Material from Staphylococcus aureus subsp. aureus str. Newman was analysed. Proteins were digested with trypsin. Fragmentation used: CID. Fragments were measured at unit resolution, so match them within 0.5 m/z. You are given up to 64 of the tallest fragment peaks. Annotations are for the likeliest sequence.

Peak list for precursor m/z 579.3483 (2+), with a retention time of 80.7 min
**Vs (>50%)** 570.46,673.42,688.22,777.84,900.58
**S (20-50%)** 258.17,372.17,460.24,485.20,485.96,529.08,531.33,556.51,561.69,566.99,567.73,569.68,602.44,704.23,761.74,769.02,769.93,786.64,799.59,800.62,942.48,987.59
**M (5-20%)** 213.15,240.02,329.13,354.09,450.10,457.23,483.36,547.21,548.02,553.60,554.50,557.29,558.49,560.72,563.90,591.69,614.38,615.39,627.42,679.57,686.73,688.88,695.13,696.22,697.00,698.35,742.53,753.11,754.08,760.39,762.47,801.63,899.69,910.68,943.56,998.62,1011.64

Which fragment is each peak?
b2 (258.17), b3 (372.17), a4 (457.23), y4 (460.24), b4 (485.20), y5 (531.33), prec-H2O²⁺ (570.46), y6 (602.44), b6 (627.42), y7 (673.42), b7 (698.35), y8 (786.64), y9 (900.58), y10 (987.59), b10 (1011.64)

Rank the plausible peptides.
  [+57.0215]-ISNIAAASLIK - high, 85%

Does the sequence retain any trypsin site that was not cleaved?
Missed sites: 0.

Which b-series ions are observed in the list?
b2, b3, b4, b6, b7 and b10.